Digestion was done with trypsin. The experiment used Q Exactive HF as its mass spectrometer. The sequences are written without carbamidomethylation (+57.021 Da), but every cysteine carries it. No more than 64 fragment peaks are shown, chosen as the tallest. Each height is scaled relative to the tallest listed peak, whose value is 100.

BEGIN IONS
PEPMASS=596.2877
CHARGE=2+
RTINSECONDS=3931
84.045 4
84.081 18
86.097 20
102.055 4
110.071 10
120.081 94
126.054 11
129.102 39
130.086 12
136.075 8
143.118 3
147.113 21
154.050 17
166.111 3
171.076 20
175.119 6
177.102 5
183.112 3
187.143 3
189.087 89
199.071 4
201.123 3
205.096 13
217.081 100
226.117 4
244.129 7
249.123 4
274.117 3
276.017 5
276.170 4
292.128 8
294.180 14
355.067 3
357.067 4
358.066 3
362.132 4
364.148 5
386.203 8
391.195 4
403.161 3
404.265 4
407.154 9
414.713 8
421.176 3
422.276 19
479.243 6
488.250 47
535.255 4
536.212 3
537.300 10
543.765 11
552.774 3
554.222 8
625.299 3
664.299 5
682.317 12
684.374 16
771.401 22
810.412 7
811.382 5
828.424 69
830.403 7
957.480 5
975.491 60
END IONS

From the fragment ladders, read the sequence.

The precursor, m/z 596.2877 with charge state 2+, has neutral mass 1190.561 Da.

We read the y series from the C-terminus, starting from water plus a proton (19.018):
y1 147.113: +128.095 = K
y2 294.180: +147.067 = F
y3 422.276: +128.096 = K
y4 537.300: +115.024 = D
y5 684.374: +147.074 = F
y6 771.401: +87.027 = S
y7 828.424: +57.023 = G
y8 975.491: +147.067 = F
How far from the last y ion to MH+? 216.08 = possibly D + T, or E + S (order not shown)

Take a proton (1.007) as the start and read the b series from the N-terminus:
b2 217.081: +216.074 = possibly D + T, or E + S (order not shown)
b3 364.148: +147.067 = F
b4 421.176: +57.028 = G

Combined: [216.074 Da]FGSFDKFK. These steps give only the mass of each gap.

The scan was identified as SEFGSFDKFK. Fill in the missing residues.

- SE: calculated 216.075, observed 216.074
The peptide's calculated mass is 1190.561 Da.

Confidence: 99%
Peak assignments:
84.045: immonium E-H2O
84.081: immonium K-NH3
102.055: immonium E
120.081: immonium F
129.102: y1-H2O
130.086: y1-NH3
147.113: y1
177.102: internal FG-CO
189.087: a2
199.071: b2-H2O
205.096: internal FG
217.081: b2
244.129: internal DK
274.117: internal FGS-H2O
276.170: y2-H2O
292.128: internal FGS
294.180: y2
364.148: b3
386.203: y6++
391.195: internal FDK
403.161: b4-H2O
404.265: y3-H2O
407.154: internal GSFD
414.713: y7++
421.176: b4
422.276: y3
479.243: y8-H2O++
488.250: y8++
537.300: y4
543.765: y9-H2O++
552.774: y9++
684.374: y5
771.401: y6
810.412: y7-H2O
828.424: y7
957.480: y8-H2O
975.491: y8